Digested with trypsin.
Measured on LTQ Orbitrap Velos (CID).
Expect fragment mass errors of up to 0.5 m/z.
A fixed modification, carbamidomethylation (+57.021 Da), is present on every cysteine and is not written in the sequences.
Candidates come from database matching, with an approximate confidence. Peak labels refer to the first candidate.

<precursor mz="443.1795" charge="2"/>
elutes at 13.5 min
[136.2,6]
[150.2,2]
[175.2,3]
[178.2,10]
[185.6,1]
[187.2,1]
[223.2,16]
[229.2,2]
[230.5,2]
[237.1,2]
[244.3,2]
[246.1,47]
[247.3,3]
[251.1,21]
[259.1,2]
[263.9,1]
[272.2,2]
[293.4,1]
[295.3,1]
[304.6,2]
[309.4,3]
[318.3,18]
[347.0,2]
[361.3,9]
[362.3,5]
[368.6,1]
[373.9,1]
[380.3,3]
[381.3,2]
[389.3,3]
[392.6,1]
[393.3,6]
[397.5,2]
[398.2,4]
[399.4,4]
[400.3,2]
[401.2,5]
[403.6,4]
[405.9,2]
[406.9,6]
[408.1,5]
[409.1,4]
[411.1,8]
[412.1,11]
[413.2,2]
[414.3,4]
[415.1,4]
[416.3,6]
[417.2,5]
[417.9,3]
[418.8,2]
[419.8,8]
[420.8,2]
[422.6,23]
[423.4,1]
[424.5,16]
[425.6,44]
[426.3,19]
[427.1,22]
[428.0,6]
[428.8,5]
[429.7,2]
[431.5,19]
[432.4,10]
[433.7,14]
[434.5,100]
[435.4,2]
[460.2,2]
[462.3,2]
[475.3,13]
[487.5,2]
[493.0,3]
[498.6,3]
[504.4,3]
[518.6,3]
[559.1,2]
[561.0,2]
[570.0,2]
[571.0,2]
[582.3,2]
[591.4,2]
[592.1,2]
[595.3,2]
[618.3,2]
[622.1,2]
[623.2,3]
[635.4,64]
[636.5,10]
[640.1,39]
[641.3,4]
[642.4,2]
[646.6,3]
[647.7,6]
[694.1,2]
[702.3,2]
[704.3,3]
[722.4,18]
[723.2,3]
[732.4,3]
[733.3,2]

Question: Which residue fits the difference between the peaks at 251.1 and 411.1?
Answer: Between the peaks lies a gap of 160.0, matching cysteine (C) with carbamidomethylation, for which the residue mass is 160.0.

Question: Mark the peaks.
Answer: 175.2 -> y1 +R | 246.1 -> y2 +A | 361.3 -> y3 +D | 475.3 -> y4 +N | 635.4 -> y5 +C | 318.3 -> y5++ | 722.4 -> y6 +S | 251.1 -> b2 +YS | 411.1 -> b3 +C | 640.1 -> b5 +ND | 704.3 -> y6-H2O | 393.3 -> b3-H2O | 623.2 -> b5-NH3 | 223.2 -> a2 | 434.5 -> prec-H2O++ | 636.5 -> y5 iso1 | 641.3 -> b5 iso1 | 723.2 -> y6 iso1

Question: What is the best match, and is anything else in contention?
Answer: YSCNDAR
Estimated probability: 99%
Alternative assignments: -

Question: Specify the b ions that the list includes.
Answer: b2, b3 and b5.

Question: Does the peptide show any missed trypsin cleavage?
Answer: No missed sites.

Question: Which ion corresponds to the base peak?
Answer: m/z 434.5 is labelled prec-H2O++, which refers to the whole peptide after loss of water.